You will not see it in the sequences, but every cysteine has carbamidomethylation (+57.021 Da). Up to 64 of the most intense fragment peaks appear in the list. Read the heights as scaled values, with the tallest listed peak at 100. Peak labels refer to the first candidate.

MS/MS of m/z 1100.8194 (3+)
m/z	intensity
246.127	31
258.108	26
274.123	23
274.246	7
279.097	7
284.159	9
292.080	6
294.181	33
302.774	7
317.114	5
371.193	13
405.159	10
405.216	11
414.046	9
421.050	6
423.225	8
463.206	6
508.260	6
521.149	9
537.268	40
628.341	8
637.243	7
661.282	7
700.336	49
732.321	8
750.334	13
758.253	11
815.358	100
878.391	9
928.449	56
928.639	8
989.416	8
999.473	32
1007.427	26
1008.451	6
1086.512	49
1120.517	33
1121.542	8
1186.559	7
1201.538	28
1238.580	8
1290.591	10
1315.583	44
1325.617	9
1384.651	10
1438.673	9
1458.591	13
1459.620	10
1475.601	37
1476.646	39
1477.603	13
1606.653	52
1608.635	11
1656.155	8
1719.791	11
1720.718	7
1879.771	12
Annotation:
  815.358 y6
  928.449 y7
  1606.653 y13
  700.336 y5
  1086.512 y9
  1315.583 y11
  537.268 y4
  1475.601 y12
  294.181 y2
  1120.517 b10
  999.473 y8
  246.127 internal IC-CO
  1201.538 y10
  258.108 b3
  1007.427 b9
  274.123 internal IC
  750.334 b7
  1458.591 y12-NH3
  371.193 internal LQE
  1879.771 y15
  405.216 y3-H2O
  1290.591 b12-H2O
  878.391 b8
  521.149 internal MCND
  989.416 b9-H2O
  732.321 b7-H2O
  423.225 y3
  637.243 b6
  279.097 internal DY
  292.080 internal MC
Peptide: AADYDTLQELSTICIMCNDSAIDYNEFK
Chance of being right: 99%
Runners-up: -
Modified residues: only the fixed ones | Chemical formula: C140H214N34O52S3 | Calculated mass: 3299.4308 Da | Precursor error: +1.7 ppm | Cleavages seen: 19 of 27 | From protein: Calcium-transporting ATPase sarcoplasmic/endoplasmic reticulum type (SERCA, P22700) | Protein positions: 404-431 | Organism: Drosophila melanogaster | Observed mass: 3299.436 Da | Order not fixed by the main ion series: A1-D3, Y4-T6, S11-I13, C14-I15, F27-K28

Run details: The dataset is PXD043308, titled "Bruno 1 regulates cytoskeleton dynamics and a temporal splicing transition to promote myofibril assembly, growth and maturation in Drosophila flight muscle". Taxon: Drosophila melanogaster. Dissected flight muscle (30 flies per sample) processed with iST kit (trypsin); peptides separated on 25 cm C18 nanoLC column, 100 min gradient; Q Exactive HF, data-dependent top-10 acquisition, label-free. Experimental condition: material: flight muscle. The enzyme used for digestion was trypsin. Data were collected with HCD fragmentation on Q Exactive HF.